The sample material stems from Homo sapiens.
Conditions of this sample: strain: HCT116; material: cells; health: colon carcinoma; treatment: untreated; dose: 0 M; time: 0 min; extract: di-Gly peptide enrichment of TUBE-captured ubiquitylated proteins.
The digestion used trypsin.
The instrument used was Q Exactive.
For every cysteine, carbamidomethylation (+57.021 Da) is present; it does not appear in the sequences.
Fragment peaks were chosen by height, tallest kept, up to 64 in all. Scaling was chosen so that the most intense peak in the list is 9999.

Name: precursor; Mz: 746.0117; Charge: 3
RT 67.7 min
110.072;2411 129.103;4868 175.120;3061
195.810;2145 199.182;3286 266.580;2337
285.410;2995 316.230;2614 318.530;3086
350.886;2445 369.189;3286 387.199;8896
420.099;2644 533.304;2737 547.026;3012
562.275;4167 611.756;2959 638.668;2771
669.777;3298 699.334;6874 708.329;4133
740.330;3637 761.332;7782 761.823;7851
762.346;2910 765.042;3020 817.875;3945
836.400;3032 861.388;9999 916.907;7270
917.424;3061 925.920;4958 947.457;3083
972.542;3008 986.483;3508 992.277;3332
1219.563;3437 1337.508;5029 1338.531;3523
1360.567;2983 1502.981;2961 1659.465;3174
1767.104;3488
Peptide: SGK[+114.0429]QSIAIDDCTFHQCVR
Estimated probability: 0.99
Theoretical neutral mass: 2235.0161 Da; Precursor mass error: -1.3 ppm; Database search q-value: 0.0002; Protein: AP-2 complex subunit mu (AP2M1, Q96CW1); Residues: 236-253; Species: Homo sapiens; Precursor neutral mass: 2235.013 Da
Peak annotations: y(14)^2 = 861.388, b(3) = 387.199, y(12)^2 = 761.332, y(15)-NH3^2 = 916.907, y(5) = 699.334, y(4) = 562.275, y(13)^2 = 817.875, p-NH3^3 = 740.330, b(3)-H2O = 369.189, y(7) = 947.457, y(1) = 175.120, y(9)^2 = 611.756, imm H = 110.072